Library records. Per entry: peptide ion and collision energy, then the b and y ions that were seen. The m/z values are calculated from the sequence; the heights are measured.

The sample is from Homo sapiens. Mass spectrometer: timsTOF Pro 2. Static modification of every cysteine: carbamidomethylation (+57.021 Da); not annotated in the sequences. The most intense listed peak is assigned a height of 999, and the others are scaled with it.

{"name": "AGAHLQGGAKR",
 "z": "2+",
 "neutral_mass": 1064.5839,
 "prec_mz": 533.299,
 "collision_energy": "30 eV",
 "MZ": [175.119, 303.214, 337.162, 374.251, 431.272, 450.246, 488.294, 578.305, 616.353, 635.326, 692.347, 729.437, 763.385, 866.495, 891.480, 937.533, 994.554],
 "I": [13, 18, 474, 16, 146, 344, 489, 91, 999, 51, 49, 830, 55, 96, 39, 26, 18],
 "assignment": ["y1+", "y2+", "b4+", "y3+", "y4+", "b5+", "y5+", "b6+", "y6+", "b7+", "b8+", "y7+", "b9+", "y8+", "b10+", "y9+", "y10+"]}

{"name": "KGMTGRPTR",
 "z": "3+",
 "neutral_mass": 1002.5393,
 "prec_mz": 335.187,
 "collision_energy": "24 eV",
 "MZ": [344.198, 373.219, 418.212, 438.229, 475.233, 687.390],
 "I": [986, 753, 130, 272, 999, 415],
 "assignment": ["y6++", "y3+", "b4+", "y8++", "b5+", "y6+"]}

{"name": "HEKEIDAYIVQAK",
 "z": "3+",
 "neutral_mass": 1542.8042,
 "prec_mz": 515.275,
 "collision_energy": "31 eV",
 "MZ": [218.150, 262.627, 267.109, 346.208, 361.216, 395.204, 445.277, 524.246, 558.361, 637.330, 721.424, 792.461],
 "I": [483, 303, 359, 999, 696, 314, 258, 517, 460, 281, 460, 573],
 "assignment": ["y2+", "b4++", "b2+", "y3+", "y6++", "b3+", "y4+", "b4+", "y5+", "b5+", "y6+", "y7+"]}

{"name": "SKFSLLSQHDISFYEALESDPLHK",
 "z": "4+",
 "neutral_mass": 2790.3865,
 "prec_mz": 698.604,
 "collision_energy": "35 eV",
 "MZ": [284.172, 413.209, 450.235, 494.309, 563.319, 572.293, 609.336, 628.835, 676.403, 696.367, 825.410, 827.417, 927.457, 938.494, 983.999, 1143.579],
 "I": [842, 725, 196, 901, 274, 823, 999, 215, 862, 783, 999, 842, 607, 881, 685, 940],
 "assignment": ["y2+", "y7++", "b4+", "y4+", "b5+", "b10++", "y5+", "b11++", "b6+", "y6+", "y7+", "b14++", "b16++", "y8+", "b17++", "b10+"]}

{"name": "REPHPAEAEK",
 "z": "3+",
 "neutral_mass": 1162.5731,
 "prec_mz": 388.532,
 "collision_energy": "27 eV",
 "MZ": [276.155, 286.151, 344.680, 383.204, 409.201, 476.235, 520.263, 547.272, 644.325],
 "I": [166, 294, 294, 363, 294, 214, 999, 460, 171],
 "assignment": ["y2+", "b2+", "b6++", "b3+", "b7++", "y4+", "b4+", "y5+", "y6+"]}

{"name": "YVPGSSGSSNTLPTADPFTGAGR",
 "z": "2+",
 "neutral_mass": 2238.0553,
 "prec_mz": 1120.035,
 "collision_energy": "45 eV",
 "MZ": [461.247, 504.245, 705.368, 735.331, 822.363, 1037.453, 1089.532, 1150.537, 1202.616, 1303.664, 1504.739],
 "I": [175, 193, 929, 999, 386, 421, 368, 789, 421, 193, 508],
 "assignment": ["y5+", "b5+", "y7+", "b8+", "b9+", "b11+", "y11+", "b12+", "y12+", "y13+", "y15+"]}

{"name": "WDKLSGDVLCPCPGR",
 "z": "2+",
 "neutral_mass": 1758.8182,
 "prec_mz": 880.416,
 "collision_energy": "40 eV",
 "MZ": [302.114, 329.193, 430.208, 489.224, 543.293, 586.277, 630.325, 687.346, 746.307, 802.373, 859.391, 901.441, 958.460, 1014.525, 1073.487, 1130.508, 1174.556, 1217.540, 1330.624, 1431.640, 1573.746],
 "I": [280, 487, 670, 122, 329, 816, 597, 451, 999, 305, 378, 305, 353, 487, 378, 329, 122, 840, 158, 122, 171],
 "assignment": ["b2+", "y3+", "b3+", "y4+", "b4+", "y5+", "b5+", "b6+", "y6+", "b7+", "y7+", "b8+", "y8+", "b9+", "y9+", "y10+", "b10+", "y11+", "y12+", "b12+", "y14+"]}

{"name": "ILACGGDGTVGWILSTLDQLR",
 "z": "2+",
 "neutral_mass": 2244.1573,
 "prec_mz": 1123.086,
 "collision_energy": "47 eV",
 "MZ": [227.175, 298.213, 416.262, 515.265, 531.289, 572.286, 644.373, 687.313, 745.420, 832.452, 845.382, 944.451, 945.536, 1001.472, 1058.620, 1187.551, 1244.700, 1300.635, 1301.721, 1400.790, 1413.719, 1500.752, 1558.859],
 "I": [878, 593, 516, 121, 593, 527, 428, 593, 538, 724, 736, 549, 121, 263, 999, 648, 351, 329, 154, 274, 241, 285, 110],
 "assignment": ["b2+", "b3+", "y3+", "b5+", "y4+", "b6+", "y5+", "b7+", "y6+", "y7+", "b9+", "b10+", "y8+", "b11+", "y9+", "b12+", "y10+", "b13+", "y11+", "y12+", "b14+", "b15+", "y14+"]}

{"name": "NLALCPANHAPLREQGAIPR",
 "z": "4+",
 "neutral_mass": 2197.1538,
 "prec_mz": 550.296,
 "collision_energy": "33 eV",
 "MZ": [228.134, 299.171, 385.256, 463.762, 513.314, 568.830, 604.349, 641.373, 672.878, 729.900, 765.418, 770.416, 813.945, 893.960, 1136.653],
 "I": [782, 109, 358, 597, 532, 999, 565, 348, 619, 217, 119, 152, 619, 945, 109],
 "assignment": ["b2+", "b3+", "y3+", "y8++", "y5+", "y10++", "y11++", "y6+", "y12++", "y13++", "y14++", "y7+", "y15++", "y16++", "y10+"]}

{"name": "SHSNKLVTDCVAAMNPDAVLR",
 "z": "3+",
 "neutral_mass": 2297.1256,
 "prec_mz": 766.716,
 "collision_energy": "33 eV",
 "MZ": [392.719, 458.239, 529.277, 571.767, 621.301, 656.819, 667.352, 670.388, 692.338, 784.431, 915.472, 986.509, 1037.525, 1057.546, 1156.614, 1383.669],
 "I": [193, 806, 964, 911, 999, 386, 911, 491, 193, 193, 175, 386, 368, 719, 894, 403],
 "assignment": ["y7++", "y8++", "y10++", "b10++", "b11++", "b12++", "b6+", "y6+", "b13++", "y7+", "y8+", "y9+", "y19++", "y10+", "y11+", "b13+"]}

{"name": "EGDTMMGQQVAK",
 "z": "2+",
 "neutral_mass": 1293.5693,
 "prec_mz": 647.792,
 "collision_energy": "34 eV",
 "MZ": [218.150, 302.098, 317.218, 403.146, 445.277, 534.186, 573.336, 630.357, 761.397, 892.438, 993.486, 1108.513, 1165.534],
 "I": [229, 308, 186, 340, 638, 420, 122, 999, 537, 303, 553, 244, 122],
 "assignment": ["y2+", "b3+", "y3+", "b4+", "y4+", "b5+", "y5+", "y6+", "y7+", "y8+", "y9+", "y10+", "y11+"]}

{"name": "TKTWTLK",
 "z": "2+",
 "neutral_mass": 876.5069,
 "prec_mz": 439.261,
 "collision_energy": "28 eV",
 "MZ": [260.197, 361.245, 517.277, 547.324, 648.372, 776.466],
 "I": [250, 999, 678, 297, 773, 285],
 "assignment": ["y2+", "y3+", "b4+", "y4+", "y5+", "y6+"]}

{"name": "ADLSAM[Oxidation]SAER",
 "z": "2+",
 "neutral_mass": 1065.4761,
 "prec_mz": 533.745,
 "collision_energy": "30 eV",
 "MZ": [300.155, 375.199, 462.231, 609.266, 680.303, 767.335, 880.419],
 "I": [185, 346, 999, 491, 97, 483, 467],
 "assignment": ["b3+", "y3+", "y4+", "y5+", "y6+", "y7+", "y8+"]}